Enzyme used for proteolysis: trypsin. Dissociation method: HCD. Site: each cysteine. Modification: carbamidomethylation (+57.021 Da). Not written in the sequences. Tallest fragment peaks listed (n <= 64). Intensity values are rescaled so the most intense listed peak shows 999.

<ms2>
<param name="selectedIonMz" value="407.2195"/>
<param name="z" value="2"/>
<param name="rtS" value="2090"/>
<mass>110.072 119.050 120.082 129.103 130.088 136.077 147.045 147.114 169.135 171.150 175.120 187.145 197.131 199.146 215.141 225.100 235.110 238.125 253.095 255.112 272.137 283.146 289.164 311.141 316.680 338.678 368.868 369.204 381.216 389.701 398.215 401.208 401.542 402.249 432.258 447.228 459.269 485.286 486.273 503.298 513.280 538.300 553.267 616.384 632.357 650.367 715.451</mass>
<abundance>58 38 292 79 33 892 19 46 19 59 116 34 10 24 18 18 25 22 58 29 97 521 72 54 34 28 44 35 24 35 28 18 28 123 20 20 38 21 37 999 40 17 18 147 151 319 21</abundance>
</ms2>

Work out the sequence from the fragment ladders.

Precursor record: m/z 407.2195 | charge 2+ | neutral mass 812.424 Da.

From the C-terminus, the y series, with water plus one proton (19.018) as its origin:
y1 175.120: +156.102 = R
y2 289.164: +114.044 = N
y3 402.249: +113.085 = L/I
y4 503.298: +101.049 = T
y5 650.367: +147.069 = F
Between the last y ion and the whole peptide (MH+): 163.06 = Y

The peptide YFTINR is the match, with a theoretical mass of 812.418 Da. The mass differences alone cannot distinguish L from I.

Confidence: 99%
Ions assigned: y4 at 503.298, Y immonium at 136.077, a2 at 283.146, y5 at 650.367, F immonium at 120.082, y5-H2O at 632.357, y3 at 402.249, y1 at 175.120, y2-NH3 at 272.137, y2 at 289.164, b2 at 311.141, y4-NH3 at 486.273, y5-H2O++ at 316.680, int(TI-CO) at 187.145, prec-H2O++ at 398.215, y4-H2O at 485.286, int(TI) at 215.141, int(TI-H2O) at 197.131